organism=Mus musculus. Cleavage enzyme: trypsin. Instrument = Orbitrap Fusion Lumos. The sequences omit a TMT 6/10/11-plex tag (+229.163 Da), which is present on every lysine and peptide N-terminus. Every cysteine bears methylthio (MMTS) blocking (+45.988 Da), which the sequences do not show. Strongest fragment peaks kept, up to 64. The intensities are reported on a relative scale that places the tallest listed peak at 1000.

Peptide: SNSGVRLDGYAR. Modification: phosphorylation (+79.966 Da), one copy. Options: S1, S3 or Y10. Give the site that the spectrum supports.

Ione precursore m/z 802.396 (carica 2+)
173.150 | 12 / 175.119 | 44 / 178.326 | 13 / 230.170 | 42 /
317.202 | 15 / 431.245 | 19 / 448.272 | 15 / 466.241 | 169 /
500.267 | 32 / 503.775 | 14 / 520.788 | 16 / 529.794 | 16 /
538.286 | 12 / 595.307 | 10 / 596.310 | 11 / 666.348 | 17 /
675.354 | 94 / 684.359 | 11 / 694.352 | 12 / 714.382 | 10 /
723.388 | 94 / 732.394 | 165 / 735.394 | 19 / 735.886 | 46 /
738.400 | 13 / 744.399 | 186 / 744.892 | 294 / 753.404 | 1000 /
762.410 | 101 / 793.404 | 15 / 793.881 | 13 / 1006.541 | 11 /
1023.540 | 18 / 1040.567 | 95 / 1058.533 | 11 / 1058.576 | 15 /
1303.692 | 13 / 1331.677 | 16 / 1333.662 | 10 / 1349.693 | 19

Position of the modification: S3. Written out: SNS[Phospho]GVRLDGYAR. The evidence from b1 at 317.202 and b2 at 431.245 fits S3 and not S1. Checked against y4 at 466.241, y9^2+ at 503.775 and y6 at 694.352: S3 fits, no fit for Y10.

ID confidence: 0.99
Peak identities:
753.404  prec-H3PO4^2+
466.241  y4
1040.567  b8-H3PO4
175.119  y1
230.170  tag ion
500.267  b3-H3PO4
431.245  b2
666.348  b11-H3PO4^2+
520.788  b8-H3PO4^2+
317.202  b1
503.775  y9^2+
793.881  prec-NH3^2+
694.352  y6
538.286  y10-H3PO4^2+
1006.541  y9
595.307  y11-H3PO4^2+